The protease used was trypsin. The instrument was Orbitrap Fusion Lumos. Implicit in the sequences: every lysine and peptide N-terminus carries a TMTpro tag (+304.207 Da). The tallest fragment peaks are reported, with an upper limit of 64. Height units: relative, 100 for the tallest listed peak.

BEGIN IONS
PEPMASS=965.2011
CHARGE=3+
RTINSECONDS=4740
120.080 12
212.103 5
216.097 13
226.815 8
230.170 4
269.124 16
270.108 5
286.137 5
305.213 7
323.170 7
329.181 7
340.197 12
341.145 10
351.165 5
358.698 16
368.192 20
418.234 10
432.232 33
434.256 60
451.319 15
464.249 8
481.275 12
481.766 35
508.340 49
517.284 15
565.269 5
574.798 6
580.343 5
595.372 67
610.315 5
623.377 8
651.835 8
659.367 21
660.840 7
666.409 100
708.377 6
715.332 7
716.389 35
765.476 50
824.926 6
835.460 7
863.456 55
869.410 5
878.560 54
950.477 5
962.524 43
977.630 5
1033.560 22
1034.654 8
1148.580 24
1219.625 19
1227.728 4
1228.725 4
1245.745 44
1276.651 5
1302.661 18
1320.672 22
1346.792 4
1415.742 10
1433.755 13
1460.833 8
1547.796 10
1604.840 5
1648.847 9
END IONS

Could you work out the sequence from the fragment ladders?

The precursor ion at m/z 965.2011 carries charge 3+, so its neutral mass is 2892.581 Da.

We read the y series from the C-terminus, starting from water plus a proton (19.018):
y1 451.319: +432.301 = K(+304.21)
y2 508.340: +57.021 = G
y3 595.372: +87.032 = S
y4 666.409: +71.037 = A
y5 765.476: +99.067 = V
y6 878.560: +113.084 = L/I
y7 977.630: +99.070 = V
y8 1034.654: +57.024 = G
y10 1245.745: +211.091 = a gap that fits N + P (order open)
y11 1346.792: +101.047 = T
y12 1460.833: +114.041 = N
Intact peptide (MH+) less the final y ion: 1432.76 = a gap of unknown composition

From the N-terminus, the b series, with one proton (1.007) as its origin:
b1 434.256: +433.249 = E with the terminal +304.21
b3 659.367: +225.111 = a gap that fits P + Q (order open)
b4 716.389: +57.022 = G
b5 863.456: +147.067 = F
b6 962.524: +99.068 = V
b7 1033.560: +71.036 = A
b8 1148.580: +115.020 = D
b9 1219.625: +71.045 = A
b10 1320.672: +101.047 = T
b11 1433.755: +113.083 = L/I
b12 1547.796: +114.041 = N
b13 1648.847: +101.051 = T

That gives E<225.111>GFVADATLNT<211.091>GVLVASGK; these steps do not settle the rest. I and L are not distinguished.

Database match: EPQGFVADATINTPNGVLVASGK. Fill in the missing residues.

PQ accounts for the 225.111 gap (calc. 225.111).
PN accounts for the 211.091 gap (calc. 211.096).
The peptide's calculated mass is 2892.584 Da.

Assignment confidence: 99%
Labelled peaks: 120.08 (immonium F), 212.10 (PN internal), 216.10 (NT internal), 269.12 (PNG internal), 286.14 (VAD internal), 305.21 (cleaved tag), 329.18 (TIN internal), 368.19 (PNGV internal), 434.26 (b1), 451.32 (y1), 481.28 (PNGVL internal), 508.34 (y2), 580.34 (PNGVLV internal), 595.37 (y3), 623.38 (y10^2+), 659.37 (b3), 666.41 (y4), 716.39 (b4), 765.48 (y5), 835.46 (a5), 863.46 (b5), 878.56 (y6), 962.52 (b6), 977.63 (y7), 1033.56 (b7), 1034.65 (y8), 1148.58 (b8), 1219.63 (b9), 1227.73 (y10-H2O), 1228.73 (y10-NH3), 1245.75 (y10), 1302.66 (b10-H2O), 1320.67 (b10), 1346.79 (y11), 1415.74 (b11-H2O), 1433.76 (b11), 1460.83 (y12), 1547.80 (b12), 1648.85 (b13)